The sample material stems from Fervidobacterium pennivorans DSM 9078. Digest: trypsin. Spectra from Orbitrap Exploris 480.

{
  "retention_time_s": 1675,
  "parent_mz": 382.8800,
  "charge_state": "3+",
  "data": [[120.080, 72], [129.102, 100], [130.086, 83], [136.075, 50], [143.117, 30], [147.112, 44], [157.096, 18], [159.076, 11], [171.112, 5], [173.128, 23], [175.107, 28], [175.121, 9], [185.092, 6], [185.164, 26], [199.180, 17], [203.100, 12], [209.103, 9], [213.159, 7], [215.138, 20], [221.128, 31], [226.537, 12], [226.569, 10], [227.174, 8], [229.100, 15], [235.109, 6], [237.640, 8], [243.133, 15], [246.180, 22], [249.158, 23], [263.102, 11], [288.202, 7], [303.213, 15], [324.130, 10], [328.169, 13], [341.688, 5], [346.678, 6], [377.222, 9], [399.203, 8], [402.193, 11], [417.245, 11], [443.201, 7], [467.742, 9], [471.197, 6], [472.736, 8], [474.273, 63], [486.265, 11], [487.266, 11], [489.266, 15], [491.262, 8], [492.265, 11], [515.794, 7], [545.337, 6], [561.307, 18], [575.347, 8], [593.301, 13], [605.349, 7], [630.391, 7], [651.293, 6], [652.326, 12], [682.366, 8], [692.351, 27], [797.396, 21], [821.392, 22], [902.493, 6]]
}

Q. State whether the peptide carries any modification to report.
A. No, none to report.

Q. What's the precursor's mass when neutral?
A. From (m/z − 1.00728) × 3 we get 1145.618 Da.

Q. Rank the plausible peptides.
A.
1. VLLEMSGNRK	0.99

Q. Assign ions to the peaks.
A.
ion	m/z
y1-H2O	129.10
y1-NH3	130.09
y4	474.27
y1	147.11
y6	692.35
a2	185.16
y7	821.39
y5	561.31
y2	303.21
y7-H2O²⁺	402.19
y8²⁺	467.74
y4²⁺	237.64
b2	213.16
y6²⁺	346.68